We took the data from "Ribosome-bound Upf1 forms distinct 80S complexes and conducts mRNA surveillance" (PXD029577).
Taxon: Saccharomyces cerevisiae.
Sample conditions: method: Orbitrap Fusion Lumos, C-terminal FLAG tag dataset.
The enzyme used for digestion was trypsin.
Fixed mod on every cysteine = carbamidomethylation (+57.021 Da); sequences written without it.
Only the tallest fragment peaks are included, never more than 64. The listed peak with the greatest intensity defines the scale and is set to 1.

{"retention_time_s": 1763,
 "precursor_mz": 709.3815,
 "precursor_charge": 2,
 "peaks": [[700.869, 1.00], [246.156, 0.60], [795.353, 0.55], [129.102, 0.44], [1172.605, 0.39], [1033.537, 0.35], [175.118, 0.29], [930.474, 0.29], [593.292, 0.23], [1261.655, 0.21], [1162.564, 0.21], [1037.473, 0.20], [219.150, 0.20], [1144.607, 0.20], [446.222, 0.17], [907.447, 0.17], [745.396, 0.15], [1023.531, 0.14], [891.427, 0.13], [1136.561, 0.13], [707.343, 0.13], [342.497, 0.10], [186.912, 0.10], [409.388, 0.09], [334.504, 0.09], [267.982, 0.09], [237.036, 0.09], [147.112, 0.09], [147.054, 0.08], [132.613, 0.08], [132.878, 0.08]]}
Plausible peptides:
1. RVEGGFVGQIEAR: very high
Modified residues: none; Elemental formula: C61H100N20O19; Monoisotopic mass: 1416.7474 Da; Precursor error: +0.8 ppm; Intensity explained: 52%; Protein: RuvB-like protein 1 (RVB1, Q03940); Position in protein: 43-55; Protein's organism: Saccharomyces cerevisiae
Peak identities: y(1)+ = 175.118; y(2)+ = 246.156; p-NH3++ = 700.869; b(7)+ = 745.396; b(9)+ = 930.474; y(10)+ = 1033.537; a(11)+ = 1144.607; y(11)+ = 1162.564; b(11)+ = 1172.605; y(12)+ = 1261.655